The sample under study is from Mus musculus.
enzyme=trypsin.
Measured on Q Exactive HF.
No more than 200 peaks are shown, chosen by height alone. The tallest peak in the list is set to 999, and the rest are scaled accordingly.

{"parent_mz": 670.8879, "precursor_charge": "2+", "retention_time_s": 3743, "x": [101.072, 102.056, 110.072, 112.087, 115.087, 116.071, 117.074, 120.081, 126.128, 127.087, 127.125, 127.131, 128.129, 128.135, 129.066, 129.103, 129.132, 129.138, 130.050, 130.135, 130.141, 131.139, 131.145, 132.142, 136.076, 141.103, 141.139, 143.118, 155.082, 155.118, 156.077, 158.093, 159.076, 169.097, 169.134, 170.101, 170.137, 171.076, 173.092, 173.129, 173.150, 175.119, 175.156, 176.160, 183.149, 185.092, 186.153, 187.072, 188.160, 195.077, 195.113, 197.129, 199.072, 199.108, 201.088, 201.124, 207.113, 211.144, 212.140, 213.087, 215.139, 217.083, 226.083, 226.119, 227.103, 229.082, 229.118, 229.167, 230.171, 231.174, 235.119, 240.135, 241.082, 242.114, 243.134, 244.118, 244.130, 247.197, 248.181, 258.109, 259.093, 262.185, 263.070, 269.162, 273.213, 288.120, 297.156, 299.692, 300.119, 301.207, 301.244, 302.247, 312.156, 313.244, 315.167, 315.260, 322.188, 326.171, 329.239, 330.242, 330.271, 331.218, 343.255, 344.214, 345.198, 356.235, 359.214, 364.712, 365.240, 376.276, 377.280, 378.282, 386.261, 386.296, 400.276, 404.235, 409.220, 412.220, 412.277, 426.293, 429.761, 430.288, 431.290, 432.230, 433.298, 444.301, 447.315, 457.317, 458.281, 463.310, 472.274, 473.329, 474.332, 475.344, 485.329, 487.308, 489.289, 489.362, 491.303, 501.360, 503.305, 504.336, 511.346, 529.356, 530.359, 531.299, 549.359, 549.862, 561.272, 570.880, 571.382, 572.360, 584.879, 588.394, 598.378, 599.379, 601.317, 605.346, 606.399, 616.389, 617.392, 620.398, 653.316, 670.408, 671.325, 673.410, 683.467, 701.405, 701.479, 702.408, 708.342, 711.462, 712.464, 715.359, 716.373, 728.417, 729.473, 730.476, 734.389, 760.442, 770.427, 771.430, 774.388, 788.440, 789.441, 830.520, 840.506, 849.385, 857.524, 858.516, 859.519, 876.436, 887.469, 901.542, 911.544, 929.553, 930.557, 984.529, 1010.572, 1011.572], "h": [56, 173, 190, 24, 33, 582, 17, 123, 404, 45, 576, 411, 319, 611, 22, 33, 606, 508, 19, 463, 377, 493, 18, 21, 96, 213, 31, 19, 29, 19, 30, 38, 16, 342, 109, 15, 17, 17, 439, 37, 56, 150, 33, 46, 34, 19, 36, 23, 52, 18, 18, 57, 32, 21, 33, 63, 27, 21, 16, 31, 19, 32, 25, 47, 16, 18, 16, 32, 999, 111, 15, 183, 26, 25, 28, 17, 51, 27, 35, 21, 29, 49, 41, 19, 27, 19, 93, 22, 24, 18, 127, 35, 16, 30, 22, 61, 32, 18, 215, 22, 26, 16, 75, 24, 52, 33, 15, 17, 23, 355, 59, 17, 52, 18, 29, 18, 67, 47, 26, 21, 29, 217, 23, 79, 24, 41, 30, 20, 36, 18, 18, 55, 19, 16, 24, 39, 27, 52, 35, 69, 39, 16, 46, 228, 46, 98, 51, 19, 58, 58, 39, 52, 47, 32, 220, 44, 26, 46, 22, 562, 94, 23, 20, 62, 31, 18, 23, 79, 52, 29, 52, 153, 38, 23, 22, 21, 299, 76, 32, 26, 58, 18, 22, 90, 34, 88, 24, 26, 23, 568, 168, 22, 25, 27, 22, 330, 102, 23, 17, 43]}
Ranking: {"[TMT6plex]-VTVSIEAPAAGP": 0.99}
Mods: a TMT 6/10/11-plex tag on the N-terminus
Chemical formula: C57[13C]4H102N13[15N]O19
Theoretical neutral mass: 1339.7550 Da
Precursor mass error: +4.6 ppm
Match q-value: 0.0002
Observed mass: 1339.761 Da
Interpreted peaks: internal AG-CO at 101.07; immonium E at 102.06; y1 at 116.07; y1 isotope at 117.07; tag reporter at 126.13; tag reporter at 127.13; tag reporter at 127.13; tag reporter at 128.13; tag reporter at 128.14; internal AG at 129.07; tag reporter at 129.13; tag reporter at 129.14; tag reporter at 130.14; tag reporter at 130.14; tag reporter at 131.14; tag reporter at 131.15; tag reporter isotope at 132.14; internal AP-CO at 141.10; y2-H2O at 155.08; internal AP at 169.10; internal AP isotope at 170.10; y2 at 173.09; internal TV-CO at 173.13; internal EA at 201.09; internal TV at 201.12; internal IE-CO at 215.14; y3-H2O at 226.12; whole tag at 230.17; whole tag isotope at 231.17; internal APA at 240.14; internal IE at 243.13; y3 at 244.13; y4-H2O at 297.16; a1 at 301.24; a1 isotope at 302.25; y4 at 315.17; b1 at 329.24; b1 isotope at 330.24; y5 at 412.22; b2-H2O at 412.28; b2 at 430.29; b2 isotope at 431.29; a3 at 501.36; b3-H2O at 511.35; b3 at 529.36; b3 isotope at 530.36; a4 at 588.39; b4-H2O at 598.38; b4-H2O isotope at 599.38; b4 at 616.39; b4 isotope at 617.39; a5 at 701.48; b5-H2O at 711.46; b5-H2O isotope at 712.46; b5 at 729.47; b5 isotope at 730.48; a6 at 830.52; b6-H2O at 840.51; b6 at 858.52; b6 isotope at 859.52; b7-H2O at 911.54; b7 at 929.55; b7 isotope at 930.56